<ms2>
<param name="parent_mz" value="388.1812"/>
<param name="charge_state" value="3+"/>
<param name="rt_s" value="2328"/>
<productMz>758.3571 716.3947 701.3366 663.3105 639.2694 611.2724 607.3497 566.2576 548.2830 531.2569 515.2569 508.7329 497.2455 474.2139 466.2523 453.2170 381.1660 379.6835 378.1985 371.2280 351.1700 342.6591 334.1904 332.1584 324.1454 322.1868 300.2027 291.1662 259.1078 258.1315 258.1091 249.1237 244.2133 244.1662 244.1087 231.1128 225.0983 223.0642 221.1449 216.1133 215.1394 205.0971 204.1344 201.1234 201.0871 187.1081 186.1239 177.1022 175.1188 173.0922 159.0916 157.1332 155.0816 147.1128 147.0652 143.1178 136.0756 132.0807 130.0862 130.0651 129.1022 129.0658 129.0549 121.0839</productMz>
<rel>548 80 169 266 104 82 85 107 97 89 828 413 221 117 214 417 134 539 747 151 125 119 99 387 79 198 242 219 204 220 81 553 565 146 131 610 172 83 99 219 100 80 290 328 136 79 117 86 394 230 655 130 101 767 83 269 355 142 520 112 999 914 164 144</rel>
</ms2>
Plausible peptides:
- GAEFGWHSSGK (high)
Modifications: none
Theoretical neutral mass: 1161.5203 Da
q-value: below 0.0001
Protein: Translation initiation factor beta propellor-like domain-containing protein (EHI_189410, C4M4M5)
Protein's organism: Entamoeba histolytica
Observed mass: 1161.522 Da
Explained peaks: 147.1128 = y1+, 204.1344 = y2+, 291.1662 = y3+, 378.1985 = y4+, 515.2569 = y5+, 258.1315 = y5++, 701.3366 = y6+, 351.1700 = y6++, 758.3571 = y7+, 379.6835 = y7++, 453.2170 = y8++, 129.0658 = b2+, 258.1091 = b3+, 129.1022 = y1-H2O+, 130.0862 = y1-NH3+, 186.1239 = y2-H2O+, 187.1081 = y2-NH3+, 497.2455 = y5-H2O+, 249.1237 = y5-H2O++, 342.6591 = y6-NH3++, 508.7329 = y9-H2O++, 173.0922 = int(AE-CO), 177.1022 = int(FG-CO), 201.0871 = int(AE), 205.0971 = int(FG), 216.1133 = int(GW-CO), 225.0983 = int(HS), 244.1087 = int(GW), 324.1454 = int(WH), 381.1660 = int(GWH), 159.0916 = imm W

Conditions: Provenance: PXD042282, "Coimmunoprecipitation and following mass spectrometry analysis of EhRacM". The biological source of the sample is Entamoeba histolytica HM-1:IMSS. Conditions of this sample: strain: HM-1:IMSS; material: trophozoites; genotype: empty vector (pEhEx-HA mock); treatment: DSP crosslinking; medium: BIS medium; extract: anti-HA co-immunoprecipitation eluate. Proteins were subjected to digestion with trypsin. Instrument | Orbitrap Fusion Lumos.